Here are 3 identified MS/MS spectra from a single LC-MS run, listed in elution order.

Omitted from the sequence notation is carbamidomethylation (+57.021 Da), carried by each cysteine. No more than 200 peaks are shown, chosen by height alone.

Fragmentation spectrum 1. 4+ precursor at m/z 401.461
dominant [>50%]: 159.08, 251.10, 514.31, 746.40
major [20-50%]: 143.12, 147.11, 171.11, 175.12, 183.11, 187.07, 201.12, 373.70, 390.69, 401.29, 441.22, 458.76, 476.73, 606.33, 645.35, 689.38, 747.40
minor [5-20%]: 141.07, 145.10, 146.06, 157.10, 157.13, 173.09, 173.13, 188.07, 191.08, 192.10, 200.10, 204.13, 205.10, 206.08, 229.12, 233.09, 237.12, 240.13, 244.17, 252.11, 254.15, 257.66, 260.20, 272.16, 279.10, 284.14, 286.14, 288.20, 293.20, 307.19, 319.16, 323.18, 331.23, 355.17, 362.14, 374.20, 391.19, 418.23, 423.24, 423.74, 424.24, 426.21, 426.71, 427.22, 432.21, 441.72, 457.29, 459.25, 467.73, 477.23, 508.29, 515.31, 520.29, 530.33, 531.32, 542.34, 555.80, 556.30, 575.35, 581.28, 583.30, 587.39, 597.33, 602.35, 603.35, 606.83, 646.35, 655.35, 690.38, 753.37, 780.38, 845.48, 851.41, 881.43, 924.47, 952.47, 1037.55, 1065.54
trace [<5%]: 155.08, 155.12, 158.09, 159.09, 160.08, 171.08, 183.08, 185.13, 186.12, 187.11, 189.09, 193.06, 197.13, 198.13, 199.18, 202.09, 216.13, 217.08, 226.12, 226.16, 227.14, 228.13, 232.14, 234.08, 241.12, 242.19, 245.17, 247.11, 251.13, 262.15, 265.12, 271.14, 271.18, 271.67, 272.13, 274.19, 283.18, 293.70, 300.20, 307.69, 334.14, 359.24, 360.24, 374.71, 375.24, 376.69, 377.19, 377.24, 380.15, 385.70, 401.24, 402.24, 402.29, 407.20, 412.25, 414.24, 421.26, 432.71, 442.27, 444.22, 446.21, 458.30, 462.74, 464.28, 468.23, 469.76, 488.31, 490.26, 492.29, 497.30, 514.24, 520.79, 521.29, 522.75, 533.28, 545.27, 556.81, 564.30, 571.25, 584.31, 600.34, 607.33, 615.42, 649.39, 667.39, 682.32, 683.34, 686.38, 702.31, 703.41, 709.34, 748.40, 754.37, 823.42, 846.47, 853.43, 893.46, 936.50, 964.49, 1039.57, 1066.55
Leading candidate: LDYTATDRHAQALK
Probability: 90%
Other contenders: none found
Monoisotopic mass: 1601.8162 Da; Matched intensity: 12%; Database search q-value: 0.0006; Peptide ends: one end was not made by the enzyme; Order not shown by the fragments: L1-D2, A10-Q11
Assigned peaks:
147.11 y1
201.12 a2
229.12 b2
242.19 y2-H2O
260.20 y2
331.23 y3
412.25 y7++
442.27 y4-NH3
469.76 y8++
520.29 y9++
520.79 y9++ 13C
521.29 y9++ 13C2
530.33 y5
555.80 y10++
556.30 y10++ 13C
556.81 y10++ 13C2
606.33 y11++
606.83 y11++ 13C
607.33 y11++ 13C2
667.39 y6
1039.57 y9

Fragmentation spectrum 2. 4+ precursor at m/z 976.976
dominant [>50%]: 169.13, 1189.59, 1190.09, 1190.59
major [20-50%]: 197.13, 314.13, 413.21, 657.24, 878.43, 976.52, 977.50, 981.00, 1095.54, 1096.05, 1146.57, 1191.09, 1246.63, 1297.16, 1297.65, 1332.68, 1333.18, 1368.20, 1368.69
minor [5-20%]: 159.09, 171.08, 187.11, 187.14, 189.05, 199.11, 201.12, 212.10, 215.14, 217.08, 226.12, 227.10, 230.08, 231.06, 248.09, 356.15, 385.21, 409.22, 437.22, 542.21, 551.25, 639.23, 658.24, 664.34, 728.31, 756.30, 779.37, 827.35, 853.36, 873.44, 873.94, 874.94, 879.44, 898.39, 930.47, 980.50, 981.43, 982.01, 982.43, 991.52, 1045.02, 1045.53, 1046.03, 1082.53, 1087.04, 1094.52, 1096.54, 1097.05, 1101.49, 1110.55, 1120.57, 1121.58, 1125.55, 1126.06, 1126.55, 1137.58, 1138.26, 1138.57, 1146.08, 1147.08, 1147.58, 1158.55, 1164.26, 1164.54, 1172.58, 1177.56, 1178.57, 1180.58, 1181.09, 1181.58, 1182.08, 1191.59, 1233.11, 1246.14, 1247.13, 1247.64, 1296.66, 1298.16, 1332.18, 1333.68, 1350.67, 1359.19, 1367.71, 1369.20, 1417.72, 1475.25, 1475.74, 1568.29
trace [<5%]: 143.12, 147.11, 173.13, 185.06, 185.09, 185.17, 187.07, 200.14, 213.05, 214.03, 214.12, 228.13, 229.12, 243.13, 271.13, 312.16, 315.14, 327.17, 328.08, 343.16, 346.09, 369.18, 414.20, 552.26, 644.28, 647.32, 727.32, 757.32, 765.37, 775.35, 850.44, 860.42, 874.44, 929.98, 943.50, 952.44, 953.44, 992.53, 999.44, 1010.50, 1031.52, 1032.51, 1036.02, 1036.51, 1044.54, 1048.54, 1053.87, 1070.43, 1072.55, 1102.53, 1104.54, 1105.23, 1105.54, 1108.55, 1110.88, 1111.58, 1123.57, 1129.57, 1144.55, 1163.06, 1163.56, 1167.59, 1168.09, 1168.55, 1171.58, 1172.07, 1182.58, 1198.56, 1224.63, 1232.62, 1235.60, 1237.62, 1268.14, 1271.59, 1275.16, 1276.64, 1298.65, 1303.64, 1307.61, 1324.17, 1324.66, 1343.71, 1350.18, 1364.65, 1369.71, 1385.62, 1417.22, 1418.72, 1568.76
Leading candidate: TDPVPEEGEDVAATISTTETLSEEEQEELRRELAK via the M+3 peak
Probability: 90%
Other contenders: none found
Monoisotopic mass: 3900.8600 Da; Matched intensity: 51%; Order not shown by the fragments: T1-D2, P5-E7, G8-D10, S22-A34
Assigned peaks:
147.11 y1
200.14 y2-H2O
201.12 y2-NH3
217.08 b2
312.16 DPV internal
314.13 b3
315.14 b3 13C
356.15 PEE internal
385.21 a4
413.21 b4
542.21 PEEGE internal
657.24 PEEGED internal
658.24 PEEGED internal 13C
873.44 y14++
873.94 y14++ 13C
874.44 y14++ 13C2
874.94 y14++ 13C3
929.98 y15++
930.47 y15++ 13C
980.50 y16++
981.00 y16++ 13C
1036.02 y17-H2O++
1045.02 y17++
1045.53 y28+++
1087.04 y18-NH3++
1095.54 y18++
1096.05 y18++ 13C
1096.54 y18++ 13C2
1097.05 y18++ 13C3
1137.58 y19-NH3++
1146.08 y19++
1146.57 y19++ 13C
1147.08 y19++ 13C2
1147.58 y19++ 13C3
1180.58 y20-H2O++
1181.09 y20-NH3++
1181.58 y20-NH3++ 13C
1182.08 y20-NH3++ 13C2
1182.58 y20-NH3++ 13C3
1189.59 y20++
1190.09 y20++ 13C
1190.59 y20++ 13C2
1191.09 y20++ 13C3
1237.62 y21-NH3++
1246.14 y21++
1296.66 y22++
1297.16 y22++ 13C
1297.65 y22++ 13C2
1298.16 y22++ 13C3
1332.18 y23++
1332.68 y23++ 13C
1333.18 y23++ 13C2
1333.68 y23++ 13C3
1359.19 y24-NH3++
1367.71 y24++
1368.20 y24++ 13C
1368.69 y24++ 13C2
1369.20 y24++ 13C3
1417.22 y25++
1417.72 y25++ 13C

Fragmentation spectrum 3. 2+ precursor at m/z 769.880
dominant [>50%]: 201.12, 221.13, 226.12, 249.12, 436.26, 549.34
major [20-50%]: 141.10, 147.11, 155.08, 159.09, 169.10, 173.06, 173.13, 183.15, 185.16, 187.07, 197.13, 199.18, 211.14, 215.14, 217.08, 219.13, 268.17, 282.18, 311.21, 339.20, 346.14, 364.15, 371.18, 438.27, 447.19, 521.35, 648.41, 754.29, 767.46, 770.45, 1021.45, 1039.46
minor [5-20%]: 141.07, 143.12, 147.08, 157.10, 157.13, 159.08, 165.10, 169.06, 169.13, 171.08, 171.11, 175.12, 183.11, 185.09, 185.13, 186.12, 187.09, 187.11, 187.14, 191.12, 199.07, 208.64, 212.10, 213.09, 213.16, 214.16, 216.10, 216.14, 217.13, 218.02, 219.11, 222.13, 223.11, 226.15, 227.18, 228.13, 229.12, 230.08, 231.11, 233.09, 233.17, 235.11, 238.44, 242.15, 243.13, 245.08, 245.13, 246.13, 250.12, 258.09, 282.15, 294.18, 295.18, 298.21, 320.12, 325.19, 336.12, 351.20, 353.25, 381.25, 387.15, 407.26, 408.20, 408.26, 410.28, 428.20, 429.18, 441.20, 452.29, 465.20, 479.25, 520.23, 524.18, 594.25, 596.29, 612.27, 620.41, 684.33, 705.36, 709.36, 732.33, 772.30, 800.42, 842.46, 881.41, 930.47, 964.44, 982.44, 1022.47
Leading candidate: TFDTFCPLGPALVT
Probability: 99%
Other contenders: none found
Monoisotopic mass: 1537.7487 Da; Matched intensity: 40%; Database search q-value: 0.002; Peptide ends: one end was not made by the enzyme; Order not shown by the fragments: T1-F2, P7-L8, P10-L12, V13-T14
Assigned peaks:
201.12 y2-H2O
219.13 y2
221.13 a2
222.13 a2 13C
226.12 GPA internal
231.11 b2-H2O
249.12 b2
268.17 PLG internal
282.18 PAL internal
339.20 LGPA internal
346.14 b3-H2O
364.15 b3
371.18 CPL internal
381.25 PALV internal
428.20 CPLG internal
436.26 PLGPA internal
447.19 b4-H2O
465.20 b4
524.18 DTFC internal
549.34 PLGPAL internal
594.25 b5-H2O
612.27 b5
754.29 b6-H2O
767.46 y8
772.30 b6
982.44 b8
1021.45 b9-H2O
1039.46 b9

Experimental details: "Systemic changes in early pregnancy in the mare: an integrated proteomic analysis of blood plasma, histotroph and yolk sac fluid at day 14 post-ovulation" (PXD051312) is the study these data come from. The sample was sourced from Equus caballus. Protein digestion was performed with trypsin. The method of fragmentation was HCD.